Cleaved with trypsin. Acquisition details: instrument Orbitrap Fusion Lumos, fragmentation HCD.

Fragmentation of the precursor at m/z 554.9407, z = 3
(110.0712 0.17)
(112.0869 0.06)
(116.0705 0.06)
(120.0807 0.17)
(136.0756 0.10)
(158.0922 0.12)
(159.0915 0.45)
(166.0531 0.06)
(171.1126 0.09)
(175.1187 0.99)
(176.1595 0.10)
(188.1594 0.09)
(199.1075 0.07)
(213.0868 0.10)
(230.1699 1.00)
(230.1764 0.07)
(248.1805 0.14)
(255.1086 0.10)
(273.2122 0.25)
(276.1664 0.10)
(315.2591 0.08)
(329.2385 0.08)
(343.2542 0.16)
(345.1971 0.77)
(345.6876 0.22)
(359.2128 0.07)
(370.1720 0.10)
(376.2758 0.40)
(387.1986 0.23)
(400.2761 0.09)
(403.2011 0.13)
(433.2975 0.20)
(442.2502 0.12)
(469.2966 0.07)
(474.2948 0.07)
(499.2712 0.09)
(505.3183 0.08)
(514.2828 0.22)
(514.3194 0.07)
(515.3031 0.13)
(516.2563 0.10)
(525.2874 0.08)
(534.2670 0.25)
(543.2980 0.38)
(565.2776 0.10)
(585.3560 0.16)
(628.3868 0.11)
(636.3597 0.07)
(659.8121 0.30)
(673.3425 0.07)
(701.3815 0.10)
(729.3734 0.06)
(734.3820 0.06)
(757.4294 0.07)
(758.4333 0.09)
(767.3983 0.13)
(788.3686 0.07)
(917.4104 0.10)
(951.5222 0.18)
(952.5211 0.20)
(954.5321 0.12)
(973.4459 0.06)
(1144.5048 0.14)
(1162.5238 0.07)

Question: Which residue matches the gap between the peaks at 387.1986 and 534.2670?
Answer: The match is phenylalanine (F): gap 147.0684, residue mass 147.0684.

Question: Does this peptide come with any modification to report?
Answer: Yes, list a TMT 6/10/11-plex tag on the N-terminus.

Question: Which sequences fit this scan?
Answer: (+229.16)-DPTWEDRFPDR (prob. 0.99)

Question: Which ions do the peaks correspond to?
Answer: y_1 (175.1187) | y_3 (387.1986) | y_4 (534.2670) | y_5²⁺ (345.6876) | y_6²⁺ (403.2011) | y_10²⁺ (659.8121) | b_1 (345.1971) | b_2 (442.2502) | b_3 (543.2980) | b_4 (729.3734) | b_6 (973.4459) | b_7²⁺ (565.2776) | y_1-NH3 (158.0922) | y_3-NH3 (370.1720) | y_4-H2O (516.2563) | y_5-NH3 (673.3425) | y_6-NH3 (788.3686) | y_7-NH3 (917.4104) | b_3-H2O (525.2874) | a_3 (515.3031) | a_4 (701.3815) | PT-CO internal (171.1126) | PT internal (199.1075) | PD internal (213.0868) | imm R-NH3 (112.0869) | imm F (120.0807) | imm W (159.0915) | whole tag (230.1699)

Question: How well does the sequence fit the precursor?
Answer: The error is +0.1 ppm relative to the theoretical m/z of 554.9406.